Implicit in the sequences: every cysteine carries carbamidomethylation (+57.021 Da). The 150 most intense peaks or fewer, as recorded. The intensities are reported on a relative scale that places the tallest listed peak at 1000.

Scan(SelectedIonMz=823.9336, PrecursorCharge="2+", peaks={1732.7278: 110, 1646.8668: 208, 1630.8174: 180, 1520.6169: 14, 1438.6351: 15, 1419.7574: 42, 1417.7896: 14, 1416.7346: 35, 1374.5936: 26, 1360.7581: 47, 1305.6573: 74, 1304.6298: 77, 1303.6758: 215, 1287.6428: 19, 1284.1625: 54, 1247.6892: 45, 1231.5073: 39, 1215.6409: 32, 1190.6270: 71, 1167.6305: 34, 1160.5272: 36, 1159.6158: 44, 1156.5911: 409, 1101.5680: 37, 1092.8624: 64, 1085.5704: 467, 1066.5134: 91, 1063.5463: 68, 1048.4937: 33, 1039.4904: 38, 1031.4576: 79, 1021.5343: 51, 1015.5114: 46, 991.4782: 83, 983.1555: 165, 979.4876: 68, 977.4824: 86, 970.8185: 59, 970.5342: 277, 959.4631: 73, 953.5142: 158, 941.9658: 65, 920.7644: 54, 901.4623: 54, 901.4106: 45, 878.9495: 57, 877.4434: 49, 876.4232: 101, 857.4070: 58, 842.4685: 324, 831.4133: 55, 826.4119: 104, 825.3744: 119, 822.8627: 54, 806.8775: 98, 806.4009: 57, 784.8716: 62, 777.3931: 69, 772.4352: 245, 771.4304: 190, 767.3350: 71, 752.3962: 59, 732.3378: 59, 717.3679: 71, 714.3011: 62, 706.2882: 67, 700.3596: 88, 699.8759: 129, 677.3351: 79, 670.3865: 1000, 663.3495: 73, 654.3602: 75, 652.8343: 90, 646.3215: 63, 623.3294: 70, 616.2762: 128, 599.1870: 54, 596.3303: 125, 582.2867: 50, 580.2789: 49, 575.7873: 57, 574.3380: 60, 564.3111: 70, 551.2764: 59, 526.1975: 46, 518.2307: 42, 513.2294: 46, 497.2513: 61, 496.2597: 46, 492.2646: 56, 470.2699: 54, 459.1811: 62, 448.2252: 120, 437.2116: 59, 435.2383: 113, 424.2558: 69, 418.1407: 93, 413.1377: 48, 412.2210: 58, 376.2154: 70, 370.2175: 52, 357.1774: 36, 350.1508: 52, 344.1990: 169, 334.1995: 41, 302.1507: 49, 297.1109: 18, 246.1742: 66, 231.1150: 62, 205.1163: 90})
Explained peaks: 231.1150: b(2)+ | 344.1990: b(3)+ | 670.3865: y(6)+ | 677.3351: b(6)+ | 699.8759: y(13)-H2O++ | 700.3596: y(13)-NH3++ | 771.4304: y(7)+ | 842.4685: y(8)+ | 876.4232: b(8)+ | 953.5142: y(9)-NH3+ | 959.4631: b(9)-H2O+ | 970.5342: y(9)+ | 977.4824: b(9)+ | 1085.5704: y(10)+ | 1156.5911: y(11)+ | 1303.6758: y(12)+ | 1416.7346: y(13)+
Matches:
- MVLFADQATPTSPIR, 99%
Elemental formula: C73H119N19O22S; Precursor error: +1.7 ppm; Share of listed intensity explained: 39%; Cleavages seen: 8 of 14; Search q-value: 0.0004; Protein match: Filamin-A (Flna, Q8BTM8); Location: 849-863; Organism: Mus musculus; Neutral mass: 1645.853 Da; Peptide ends: one end was not made by the enzyme; Residues whose order the peaks leave open: M1-V2, P10-R15

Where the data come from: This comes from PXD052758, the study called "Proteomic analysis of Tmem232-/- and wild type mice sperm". This sample is of Mus musculus origin. Conditions of this sample: material: sperm from caudal epididymis; time: 8 weeks old; multiplexed genotypes: Tmem232 knockout and wild type. Protease: trypsin. Acquisition instrument: timsTOF Pro. The software merged each recognised isotope cluster into one peak at charge 1.